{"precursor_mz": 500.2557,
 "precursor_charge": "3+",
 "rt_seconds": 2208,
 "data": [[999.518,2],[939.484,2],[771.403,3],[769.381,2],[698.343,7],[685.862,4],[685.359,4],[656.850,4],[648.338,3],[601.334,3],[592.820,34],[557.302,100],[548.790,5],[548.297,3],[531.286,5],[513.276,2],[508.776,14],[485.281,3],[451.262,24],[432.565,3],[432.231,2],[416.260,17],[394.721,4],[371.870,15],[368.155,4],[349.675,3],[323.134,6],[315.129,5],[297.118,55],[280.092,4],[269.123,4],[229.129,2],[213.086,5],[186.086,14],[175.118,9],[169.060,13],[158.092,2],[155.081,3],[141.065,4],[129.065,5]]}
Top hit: EGQAPDLTRN[Deamidated]GIAR
Certainty: 99%
Close rivals: none
Elemental formula: C61H103N21O23 | Calculated monoisotopic mass: 1497.7536 Da | Explained intensity: 85% | Bond coverage: 10 of 13 | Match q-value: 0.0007 | Protein match: Peptidase (NVIE_000010, A0A060HLW8) | Observed mass: 1497.745 Da
Fragment annotation: 175.118 = y1, 416.260 = y4, 531.286 = y5, 394.721 = y7^2, 451.262 = y8^2, 508.776 = y9^2, 557.302 = y10^2, 592.820 = y11^2, 656.850 = y12^2, 685.359 = y13^2, 315.129 = b3, 158.092 = y1-NH3, 229.129 = y2-NH3, 771.403 = y7-NH3, 999.518 = y9-NH3, 548.297 = y10-H2O^2, 548.790 = y10-NH3^2, 648.338 = y12-NH3^2, 169.060 = b2-H2O, 297.118 = b3-H2O, 368.155 = b4-H2O, 186.086 = internal-GQ, 213.086 = internal-PD, 698.343 = internal-PDLTRN[Deamidated], 685.862 = y13^2 13C

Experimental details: Species: Nitrososphaera viennensis EN76. Sample details: strain: EN76; material: membrane protein complex (ammonia monooxygenase band); treatment: DSSO cross-linking; medium: freshwater medium with ammonium chloride and pyruvate, continuous culture; extract: DDM membrane extract, BN-PAGE band 7. Digest: trypsin. Measured on Q Exactive HF (HCD).